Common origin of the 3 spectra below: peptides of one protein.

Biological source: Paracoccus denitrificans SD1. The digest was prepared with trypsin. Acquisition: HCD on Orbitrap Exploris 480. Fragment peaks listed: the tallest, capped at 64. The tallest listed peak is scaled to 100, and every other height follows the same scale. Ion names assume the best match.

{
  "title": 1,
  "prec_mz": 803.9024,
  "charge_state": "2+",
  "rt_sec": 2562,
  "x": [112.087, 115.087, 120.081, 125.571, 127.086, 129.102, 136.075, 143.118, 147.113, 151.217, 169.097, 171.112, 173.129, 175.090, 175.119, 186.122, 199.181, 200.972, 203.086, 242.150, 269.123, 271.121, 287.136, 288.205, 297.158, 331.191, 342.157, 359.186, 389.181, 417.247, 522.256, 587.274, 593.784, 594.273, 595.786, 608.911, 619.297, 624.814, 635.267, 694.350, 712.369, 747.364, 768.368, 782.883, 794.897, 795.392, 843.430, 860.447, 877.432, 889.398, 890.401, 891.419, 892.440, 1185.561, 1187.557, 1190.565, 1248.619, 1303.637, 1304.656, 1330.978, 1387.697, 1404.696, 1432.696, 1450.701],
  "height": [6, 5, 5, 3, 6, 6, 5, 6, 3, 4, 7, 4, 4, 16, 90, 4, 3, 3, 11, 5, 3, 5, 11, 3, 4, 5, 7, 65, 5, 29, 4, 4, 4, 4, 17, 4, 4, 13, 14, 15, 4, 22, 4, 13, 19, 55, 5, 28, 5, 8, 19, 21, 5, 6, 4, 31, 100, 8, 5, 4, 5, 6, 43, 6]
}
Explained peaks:
- y1, 175.119
- y3, 417.247
- y10, 1248.619
- y10^2, 624.814
- b2, 203.086
- b3, 359.186
- b5, 619.297
- b6, 747.364
- b7, 860.447
- b10, 1190.565
- b10^2, 595.786
- b11, 1303.637
- b12, 1432.696
- y2-NH3, 287.136
- y11-NH3, 1387.697
- y11-NH3^2, 694.350
- b3-NH3, 342.157
- b7-NH3, 843.430
- b9-H2O^2, 522.256
- b10-NH3^2, 587.274
- a2, 175.090
- a3, 331.191
- a12, 1404.696
- p-H2O^2, 794.897
- p-NH3^2, 795.392
- internal QL, 242.150
- internal PYQ, 389.181
- imm. R-NH3, 112.087
- imm. Y, 136.075
Proposed peptides: {"AMRPYQLSNELER": "very strong, 99%"}

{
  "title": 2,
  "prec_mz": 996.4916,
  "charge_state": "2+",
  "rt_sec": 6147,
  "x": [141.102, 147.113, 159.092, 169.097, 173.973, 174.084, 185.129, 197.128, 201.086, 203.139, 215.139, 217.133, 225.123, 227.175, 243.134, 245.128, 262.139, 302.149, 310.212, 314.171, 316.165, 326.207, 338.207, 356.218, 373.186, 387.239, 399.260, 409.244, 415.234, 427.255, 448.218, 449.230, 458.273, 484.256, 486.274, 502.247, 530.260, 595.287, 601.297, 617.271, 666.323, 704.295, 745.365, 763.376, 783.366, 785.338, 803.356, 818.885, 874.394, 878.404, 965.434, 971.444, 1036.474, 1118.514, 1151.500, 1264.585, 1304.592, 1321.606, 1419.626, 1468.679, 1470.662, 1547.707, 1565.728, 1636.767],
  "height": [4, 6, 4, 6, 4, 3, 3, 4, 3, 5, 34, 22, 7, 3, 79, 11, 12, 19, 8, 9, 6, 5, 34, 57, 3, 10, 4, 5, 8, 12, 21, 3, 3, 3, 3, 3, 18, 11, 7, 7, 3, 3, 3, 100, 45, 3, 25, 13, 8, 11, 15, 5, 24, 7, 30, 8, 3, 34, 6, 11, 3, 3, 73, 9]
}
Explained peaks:
- y1, 147.113
- y2, 262.139
- y3, 448.218
- y4, 595.287
- y5, 666.323
- y6, 763.376
- y7, 878.404
- y8, 965.434
- y9, 1036.474
- y10, 1151.500
- y11, 1264.585
- y12, 1321.606
- y13, 1468.679
- y14, 1565.728
- y14^2, 783.366
- y15, 1636.767
- y15^2, 818.885
- b2, 243.134
- b3, 356.218
- b4, 427.255
- y6-H2O, 745.365
- y14-H2O, 1547.707
- b2-H2O, 225.123
- b3-H2O, 338.207
- b4-H2O, 409.244
- a2, 215.139
- a4, 399.260
- internal AP-CO, 141.102
- internal AP, 169.097
- internal LA, 185.129
- internal PF-CO, 217.133
- internal LL, 227.175
- internal PF, 245.128
- internal PFG, 302.149
- internal APF, 316.165
- internal APFG, 373.186
- internal PFGL, 415.234
- internal PAFW, 502.247
- internal PFGLD, 530.260
- internal PFGLDA, 601.297
- internal PAFWD, 617.271
- imm. W, 159.092
Proposed peptides: {"ELLAPFGLDASDPAFWDK": "very strong, 99%"}

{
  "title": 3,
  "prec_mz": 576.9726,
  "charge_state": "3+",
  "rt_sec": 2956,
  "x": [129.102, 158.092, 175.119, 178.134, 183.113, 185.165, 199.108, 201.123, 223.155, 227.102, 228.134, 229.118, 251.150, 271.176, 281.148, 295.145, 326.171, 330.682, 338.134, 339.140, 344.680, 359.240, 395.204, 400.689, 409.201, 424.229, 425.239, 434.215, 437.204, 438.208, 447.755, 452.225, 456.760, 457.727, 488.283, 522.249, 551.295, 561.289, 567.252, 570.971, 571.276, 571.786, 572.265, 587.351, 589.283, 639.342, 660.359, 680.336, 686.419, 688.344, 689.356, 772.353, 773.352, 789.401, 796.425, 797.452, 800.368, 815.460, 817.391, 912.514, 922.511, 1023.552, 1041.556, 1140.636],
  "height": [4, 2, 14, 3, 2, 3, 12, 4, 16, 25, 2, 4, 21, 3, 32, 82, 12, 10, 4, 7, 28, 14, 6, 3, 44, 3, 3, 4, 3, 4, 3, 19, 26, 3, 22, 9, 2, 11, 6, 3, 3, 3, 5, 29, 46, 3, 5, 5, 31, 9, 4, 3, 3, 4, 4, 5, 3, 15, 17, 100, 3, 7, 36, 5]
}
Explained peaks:
- y1, 175.119
- y3, 359.240
- y4, 488.283
- y5, 587.351
- y6, 686.419
- y7, 815.460
- y8, 912.514
- y8^2, 456.760
- y9, 1041.556
- y11^2, 639.342
- y14^2, 796.425
- b2, 251.150
- b4, 452.225
- b5, 589.283
- b5^2, 295.145
- b6^2, 344.680
- b7, 817.391
- b7^2, 409.201
- b8^2, 457.727
- b9^2, 522.249
- b10^2, 571.786
- y1-NH3, 158.092
- y2-NH3, 271.176
- y7-H2O, 797.452
- y8-H2O^2, 447.755
- y9-H2O, 1023.552
- b4-H2O, 434.215
- b5-H2O, 571.276
- b7-NH3, 800.368
- b7-NH3^2, 400.689
- a2, 223.155
- a4, 424.229
- a5, 561.289
- a7, 789.401
- p-H2O^3, 570.971
- internal LS-H2O, 183.113
- internal EP-CO, 199.108
- internal LS, 201.123
- internal EP, 227.102
- internal VE, 229.118
- internal VEP, 326.171
- internal SNH, 339.140
- internal PEVV, 425.239
- internal SNHV, 438.208
Proposed peptides: {"HLSNHVEPEVVEALR": "very strong, 99%"}

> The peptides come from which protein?
Oligoendopeptidase, pepF/M3 family (Pden_1832, A1B335).

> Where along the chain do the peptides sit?
AMRPYQLSNELER (172-184), HLSNHVEPEVVEALR (280-294), ELLAPFGLDASDPAFWDK (586-603).

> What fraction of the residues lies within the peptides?
A total of 46 of 620 residues (7%).